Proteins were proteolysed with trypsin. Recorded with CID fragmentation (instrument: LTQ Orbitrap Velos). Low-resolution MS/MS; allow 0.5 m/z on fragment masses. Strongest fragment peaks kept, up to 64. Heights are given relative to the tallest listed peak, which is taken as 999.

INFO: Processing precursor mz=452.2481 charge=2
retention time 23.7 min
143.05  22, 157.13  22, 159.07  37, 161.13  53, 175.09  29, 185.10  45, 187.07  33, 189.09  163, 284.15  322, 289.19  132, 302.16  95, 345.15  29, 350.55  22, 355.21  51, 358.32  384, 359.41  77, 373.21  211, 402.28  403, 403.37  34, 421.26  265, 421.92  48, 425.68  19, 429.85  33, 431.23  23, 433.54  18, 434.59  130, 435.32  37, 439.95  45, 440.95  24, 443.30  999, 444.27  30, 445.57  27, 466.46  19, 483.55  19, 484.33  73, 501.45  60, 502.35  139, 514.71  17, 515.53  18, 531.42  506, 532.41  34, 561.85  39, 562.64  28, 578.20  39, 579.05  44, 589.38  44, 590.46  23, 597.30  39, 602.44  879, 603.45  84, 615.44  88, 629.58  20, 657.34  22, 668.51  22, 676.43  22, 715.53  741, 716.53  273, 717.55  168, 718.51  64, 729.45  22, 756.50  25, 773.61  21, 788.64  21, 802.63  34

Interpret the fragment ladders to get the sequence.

The neutral mass is 902.482 Da for the 2+ precursor at m/z 452.2481.

y ions: C-terminus first, starting mass water plus a proton (19.018):
y1 175.09: +156.07 = R
y2 289.19: +114.10 = N
y3 402.28: +113.09 = L/I
y4 531.42: +129.14 = E
y5 602.44: +71.02 = A
y6 715.53: +113.09 = L/I
y7 802.63: +87.10 = S
End of the y ladder to MH+: 100.86 = T

Series: b; read from: N-terminus; start: a proton (1.007):
b2 189.09: +188.08 = possibly G + M, or S + T
b3 302.16: +113.07 = L/I
b4 373.21: +71.05 = A
b5 502.35: +129.14 = E
b6 615.44: +113.09 = L/I
b7 729.45: +114.01 = N
Step from the final b ion to the whole peptide (MH+ - H2O): 156.03 = R

TSLAEINR matches; calculated mass 902.482 Da. Note that the steps do not separate L from I.

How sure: 99%
Assignments:
175.09	y1 +R
289.19	y2 +N
402.28	y3 +I
531.42	y4 +E
602.44	y5 +A
715.53	y6 +L
358.32	y6^2+
802.63	y7 +S
189.09	b2 +TS
302.16	b3 +L
373.21	b4 +A
502.35	b5 +E
615.44	b6 +I
729.45	b7 +N
157.13	y1-H2O
284.15	b3-H2O
355.21	b4-H2O
484.33	b5-H2O
597.30	b6-H2O
161.13	a2
443.30	parent-H2O^2+
403.37	y3 13C
532.41	y4 13C
603.45	y5 13C
716.53	y6 13C